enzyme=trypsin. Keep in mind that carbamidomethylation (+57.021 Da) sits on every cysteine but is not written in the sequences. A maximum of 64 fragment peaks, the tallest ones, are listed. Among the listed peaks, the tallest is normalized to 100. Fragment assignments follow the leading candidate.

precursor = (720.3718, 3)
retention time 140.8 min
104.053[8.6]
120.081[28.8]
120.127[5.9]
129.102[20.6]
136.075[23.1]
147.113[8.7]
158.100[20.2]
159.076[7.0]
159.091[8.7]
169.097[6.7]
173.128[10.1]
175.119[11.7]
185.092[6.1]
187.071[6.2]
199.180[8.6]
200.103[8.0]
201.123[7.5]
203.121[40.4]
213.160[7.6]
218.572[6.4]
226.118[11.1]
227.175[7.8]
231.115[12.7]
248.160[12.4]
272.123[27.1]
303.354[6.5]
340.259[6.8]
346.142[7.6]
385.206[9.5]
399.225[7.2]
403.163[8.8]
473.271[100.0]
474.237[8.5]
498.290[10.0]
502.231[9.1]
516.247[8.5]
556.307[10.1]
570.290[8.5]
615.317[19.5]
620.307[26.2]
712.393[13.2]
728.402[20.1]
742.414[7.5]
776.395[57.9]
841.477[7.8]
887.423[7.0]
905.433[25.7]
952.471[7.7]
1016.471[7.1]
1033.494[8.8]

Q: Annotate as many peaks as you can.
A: 104.053 = immonium M, 129.102 = y1-H2O, 147.113 = y1, 159.076 = int(DA-CO), 187.071 = int(DA), 199.180 = int(LL-CO), 200.103 = int(AQ), 203.121 = a2, 213.160 = int(VL), 226.118 = int(PQ), 227.175 = int(LL), 231.115 = b2, 248.160 = y2, 272.123 = int(VDG), 340.259 = int(LLL), 346.142 = b3, 385.206 = int(DGVL), 399.225 = int(LVDA), 403.163 = b4, 473.271 = y4, 474.237 = a5, 502.231 = b5, 556.307 = y5-CH4SO, 615.317 = b6, 620.307 = y5, 712.393 = y7-CH4SO, 728.402 = b7, 776.395 = y7, 841.477 = b8, 887.423 = y8-H2O, 905.433 = y8, 1016.471 = y9-NH3, 1033.494 = y9

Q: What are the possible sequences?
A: MVDGVLLLVDAQEGVM(ox)PQTK (confident)

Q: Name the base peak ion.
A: m/z 473.271 is due to y4, that is, the last 4 residues (PQTK), charge 1+.

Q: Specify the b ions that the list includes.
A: b2, b3, b4, b5, b6, b7 and b8.

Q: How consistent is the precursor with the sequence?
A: Taking 720.3744 as the calculated m/z, the error equals -3.6 ppm.